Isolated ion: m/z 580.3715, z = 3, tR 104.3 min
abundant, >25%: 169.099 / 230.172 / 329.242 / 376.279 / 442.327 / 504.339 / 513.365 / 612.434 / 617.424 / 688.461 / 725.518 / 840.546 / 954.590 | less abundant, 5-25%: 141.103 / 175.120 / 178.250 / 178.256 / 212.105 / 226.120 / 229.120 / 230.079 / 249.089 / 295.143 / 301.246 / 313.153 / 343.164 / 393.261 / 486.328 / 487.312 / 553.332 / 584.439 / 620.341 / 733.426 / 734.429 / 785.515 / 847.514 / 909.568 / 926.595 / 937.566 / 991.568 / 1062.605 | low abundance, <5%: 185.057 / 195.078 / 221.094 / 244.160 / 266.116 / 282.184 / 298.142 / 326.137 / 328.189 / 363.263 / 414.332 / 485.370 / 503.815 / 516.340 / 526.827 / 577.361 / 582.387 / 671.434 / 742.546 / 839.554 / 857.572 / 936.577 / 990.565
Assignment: [+229.1629]-VIAVLDNPALQK[+229.1629] (prob. 99%)
Mods: a TMT 6/10/11-plex tag on the N-terminus and a TMT 6/10/11-plex tag on K12 | Elemental formula: C74[13C]8H141N17[15N]2O21 | Theoretical neutral mass: 1738.0759 Da | Error: +9.7 ppm | Share of listed intensity explained: 82% | Cleavages seen: 11 of 11 | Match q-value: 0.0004 | From protein: Tetratricopeptide repeat protein (Dhaf_3013, B8FYW3)
Marked peaks:
612.434,b4
513.365,b3
617.424,y3
840.546,b6
504.339,y2
954.590,b7
376.279,y1
230.172,cleaved tag
442.327,b2
688.461,y4
725.518,b5
329.242,b1
169.099,int(PA)
141.103,int(PA-CO)
785.515,y5
487.312,y2-NH3
937.566,b7-NH3
229.120,int(LD)
393.261,y5++
301.246,a1
926.595,a7
486.328,y2-H2O
584.439,a4
343.164,int(LDN)
230.079,int(DN)
212.105,int(NP)
936.577,b7-H2O
485.370,a3
282.184,int(PAL)
671.434,y4-NH3
244.160,y2-NH3++
328.189,int(VLD)
414.332,a2

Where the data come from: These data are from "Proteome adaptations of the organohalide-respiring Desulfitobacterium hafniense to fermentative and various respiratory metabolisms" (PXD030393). The sample originates from Desulfitobacterium hafniense DCB-2. Experimental condition: strain: DCB-2; material: cells; extract: OFF-Gel peptide fraction; fraction: 06. Peptides were produced with trypsin as the protease. The peptide ions were fragmented by HCD; the mass spectrometer was Orbitrap Fusion Lumos.